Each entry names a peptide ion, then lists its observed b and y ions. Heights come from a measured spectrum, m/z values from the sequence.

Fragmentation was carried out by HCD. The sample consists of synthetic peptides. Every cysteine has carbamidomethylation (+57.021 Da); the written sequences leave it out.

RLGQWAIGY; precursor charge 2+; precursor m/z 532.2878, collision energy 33
182.081|83.01% "y1"
239.103|73.00% "y2"
270.192|1.00% "b2"
321.180|8.00% "b5++"
327.214|1.00% "b3"
352.187|8.00% "y3"
356.698|6.00% "b6++"
441.751|1.00% "b8++"
455.272|20.00% "b4"
641.352|34.01% "b5"
712.389|100.00% "b6"
825.473|68.99% "b7"
882.494|31.01% "b8"

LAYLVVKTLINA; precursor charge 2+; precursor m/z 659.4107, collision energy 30
185.128|47.00% "b2"
204.098|56.98% "y2"
317.182|10.00% "y3"
348.192|100.00% "b3"
461.276|24.00% "b4"
531.314|5.00% "y5"
560.344|18.99% "b5"
659.409|43.99% "y6"
758.477|60.01% "y7"
857.545|50.00% "y8"
888.555|13.00% "b8"
970.630|17.00% "y9"
1001.639|12.00% "b9"
1114.723|8.00% "b10"
1133.693|8.00% "y10"

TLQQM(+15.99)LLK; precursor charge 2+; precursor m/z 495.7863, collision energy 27
147.113|17.11% "y1"
215.139|40.81% "b2"
260.197|9.21% "y2"
343.198|5.27% "b3"
373.281|5.27% "y3"
388.720|25.00% "y6++"
445.262|17.11% "y7++"
520.316|7.90% "y4"
618.292|2.63% "b5"
648.375|28.95% "y5"
731.376|2.63% "b6"
776.433|100.00% "y6"
844.460|2.63% "b7"
889.518|3.95% "y7"

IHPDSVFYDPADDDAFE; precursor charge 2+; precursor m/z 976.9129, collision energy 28
148.060|11.00% "y1"
251.150|18.99% "b2"
295.129|75.98% "y2"
366.166|3.00% "y3"
463.230|4.00% "b4"
481.193|2.00% "y4"
537.748|3.00% "b9++"
550.262|3.00% "b5"
586.275|8.00% "b10++"
596.220|2.00% "y5"
621.793|3.00% "b11++"
649.330|22.00% "b6"
679.307|7.00% "b12++"
711.247|2.00% "y6"
736.820|5.00% "b13++"
794.334|33.01% "b14++"
796.399|25.00% "b7"
829.852|39.99% "b15++"
879.337|46.00% "y8"
903.386|10.00% "b16++"
959.462|40.99% "b8"
994.364|11.00% "y9"
1074.489|100.00% "b9"
1157.427|3.00% "y10"
1171.542|3.00% "b10"
1242.579|14.00% "b11"
1304.495|3.00% "y11"
1357.606|6.00% "b12"
1472.633|4.00% "b13"
1587.660|9.00% "b14"
1658.697|24.00% "b15"